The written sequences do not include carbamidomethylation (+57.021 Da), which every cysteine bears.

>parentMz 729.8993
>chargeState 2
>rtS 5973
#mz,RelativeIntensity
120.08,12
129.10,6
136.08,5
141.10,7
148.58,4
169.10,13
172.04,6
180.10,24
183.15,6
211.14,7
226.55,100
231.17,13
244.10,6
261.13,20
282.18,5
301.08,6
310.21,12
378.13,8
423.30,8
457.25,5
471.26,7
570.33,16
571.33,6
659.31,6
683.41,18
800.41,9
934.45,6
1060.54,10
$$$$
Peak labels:
231.17	y2 +LV
261.13	b2 +IM[Oxidation]
471.26	b4 +PI
570.33	b5 +V
683.41	b6 +I
1060.54	b9 +FDD
282.18	internal PAL
310.21	internal PIV
423.30	internal PIVI
457.25	internal M[Oxidation]PIV
120.08	F immonium
Suggested sequence: IM[Oxidation]PIVIFDDPALV - confident
Elemental formula: C69H111N13O19S; Monoisotopic mass: 1457.7840 Da; Bonds covered: 6 of 12; Precursor neutral mass: 1457.784 Da; Specificity: one end was not made by the enzyme; Order not shown by the fragments: I1-M2, P3-I4, F7-D9, P10-A11, L12-V13

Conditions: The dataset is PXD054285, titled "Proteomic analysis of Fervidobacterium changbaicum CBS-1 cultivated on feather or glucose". organism=Fervidobacterium changbaicum. Experimental condition: strain: CBS-1; genome: CP026721. Proteins were proteolysed with trypsin. These spectra were measured on Orbitrap Exploris 480.